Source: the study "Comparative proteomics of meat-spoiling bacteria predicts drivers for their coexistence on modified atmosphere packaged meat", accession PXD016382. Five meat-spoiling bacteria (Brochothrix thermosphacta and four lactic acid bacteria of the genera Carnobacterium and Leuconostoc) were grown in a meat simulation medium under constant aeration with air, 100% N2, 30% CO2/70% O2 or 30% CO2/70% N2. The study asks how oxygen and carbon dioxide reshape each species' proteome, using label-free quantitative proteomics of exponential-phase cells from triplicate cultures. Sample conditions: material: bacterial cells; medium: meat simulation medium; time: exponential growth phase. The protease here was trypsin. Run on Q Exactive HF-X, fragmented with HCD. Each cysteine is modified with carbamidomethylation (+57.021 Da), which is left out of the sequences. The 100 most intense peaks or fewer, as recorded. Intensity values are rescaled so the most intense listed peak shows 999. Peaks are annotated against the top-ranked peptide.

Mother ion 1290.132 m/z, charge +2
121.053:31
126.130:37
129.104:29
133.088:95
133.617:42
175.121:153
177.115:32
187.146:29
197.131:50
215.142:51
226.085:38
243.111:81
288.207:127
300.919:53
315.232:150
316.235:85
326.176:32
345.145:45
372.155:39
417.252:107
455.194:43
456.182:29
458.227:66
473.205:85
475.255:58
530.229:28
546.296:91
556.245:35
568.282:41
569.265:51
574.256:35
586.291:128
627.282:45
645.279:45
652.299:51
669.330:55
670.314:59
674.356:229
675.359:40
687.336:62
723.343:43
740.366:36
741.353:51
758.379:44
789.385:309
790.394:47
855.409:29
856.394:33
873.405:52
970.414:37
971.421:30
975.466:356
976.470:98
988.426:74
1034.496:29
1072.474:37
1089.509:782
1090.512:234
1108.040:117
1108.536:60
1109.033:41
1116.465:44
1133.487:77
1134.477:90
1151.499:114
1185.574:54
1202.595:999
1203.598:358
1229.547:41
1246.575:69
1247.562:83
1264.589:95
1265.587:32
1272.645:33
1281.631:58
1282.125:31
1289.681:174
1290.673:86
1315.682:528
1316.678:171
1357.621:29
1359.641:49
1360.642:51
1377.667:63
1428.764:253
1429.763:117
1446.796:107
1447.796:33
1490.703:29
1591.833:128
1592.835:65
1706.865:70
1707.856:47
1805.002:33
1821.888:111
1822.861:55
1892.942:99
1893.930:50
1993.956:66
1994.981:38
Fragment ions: 175.121 = y1; 187.146 = a2; 197.131 = b2-H2O; 215.142 = b2; 243.111 = int NQ; 288.207 = y2; 326.176 = b3-H2O; 345.145 = int TEN; 372.155 = int ENQ; 417.252 = y3; 458.227 = b4; 473.205 = int TENQ; 546.296 = y4; 568.282 = b5-H2O; 569.265 = b5-NH3; 586.291 = b5; 669.330 = b6-H2O; 670.314 = b6-NH3; 674.356 = y5; 675.359 = y5 iso1; 687.336 = b6; 740.366 = b7-H2O; 741.353 = b7-NH3; 758.379 = b7; 789.385 = y6; 790.394 = y6 iso1; 873.405 = b8; 975.466 = y7; 976.470 = y7 iso1; 988.426 = b9; 1072.474 = y8-NH3; 1089.509 = y8; 1090.512 = y8 iso1; 1133.487 = b10-H2O; 1134.477 = b10-NH3; 1151.499 = b10; 1185.574 = y9-NH3; 1202.595 = y9; 1203.598 = y9 iso1; 1246.575 = b11-H2O; 1247.562 = b11-NH3; 1264.589 = b11; 1265.587 = b11 iso1; 1281.631 = parent-NH3²⁺; 1282.125 = parent-NH3²⁺ iso1; 1315.682 = y10; 1316.678 = y10 iso1; 1360.642 = b12-NH3; 1377.667 = b12; 1428.764 = y11; 1429.763 = y11 iso1; 1591.833 = y12; 1592.835 = y12 iso1; 1706.865 = y13; 1707.856 = y13 iso1; 1821.888 = y14; 1892.942 = y15; 1893.930 = y15 iso1
Candidate: ITENQTADDYLILNWDQEELR, confident, 99%
Elemental formula: C112H171N29O41; Backbone bonds with an ion: 18 of 20; Protein match: UDP-N-acetylmuramoylalanine--D-glutamate ligase (murD, A0AAW8REG1); Residues: 212-232; Protein's organism: Carnobacterium divergens; Residues the ladder does not order: I1-T2, E3-N4